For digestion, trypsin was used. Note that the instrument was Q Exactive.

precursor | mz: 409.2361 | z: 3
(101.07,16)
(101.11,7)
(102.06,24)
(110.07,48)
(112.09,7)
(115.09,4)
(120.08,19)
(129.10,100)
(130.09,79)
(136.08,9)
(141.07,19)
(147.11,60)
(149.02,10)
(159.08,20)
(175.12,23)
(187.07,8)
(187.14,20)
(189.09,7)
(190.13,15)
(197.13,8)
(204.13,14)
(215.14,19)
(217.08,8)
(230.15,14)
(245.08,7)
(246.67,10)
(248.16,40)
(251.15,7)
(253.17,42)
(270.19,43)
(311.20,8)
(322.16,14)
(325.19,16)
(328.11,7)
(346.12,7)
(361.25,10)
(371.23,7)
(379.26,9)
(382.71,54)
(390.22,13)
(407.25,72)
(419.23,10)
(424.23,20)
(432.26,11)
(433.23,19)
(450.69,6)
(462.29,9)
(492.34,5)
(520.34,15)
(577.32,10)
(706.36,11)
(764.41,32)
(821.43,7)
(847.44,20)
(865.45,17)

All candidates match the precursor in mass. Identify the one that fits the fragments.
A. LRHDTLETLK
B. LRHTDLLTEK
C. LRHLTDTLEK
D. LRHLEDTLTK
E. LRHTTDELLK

Option D, LRHLEDTLTK.

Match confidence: 0.99
What each peak is:
y1-H2O: 129.10
y1-NH3: 130.09
b3: 407.25
y1: 147.11
b6++: 382.71
immonium H: 110.07
b2: 270.19
b2-NH3: 253.17
y2: 248.16
b6: 764.41
immonium E: 102.06
b7-H2O: 847.44
int TL-CO: 187.14
b7-H2O++: 424.23
int TL: 215.14
b7++: 433.23
b7: 865.45
b5++: 325.19
b4: 520.34
y2-H2O: 230.15
b3++: 204.13
b3-NH3: 390.22
y6: 706.36
y3: 361.25
y5: 577.32
a3: 379.26
y4: 462.29
int DT: 217.08
int TL-H2O: 197.13
int EDT: 346.12
int HL: 251.15
immonium K: 101.11
immonium R-NH3: 112.09
int DT-CO: 189.09
int ED: 245.08
int EDT-H2O: 328.11
a4: 492.34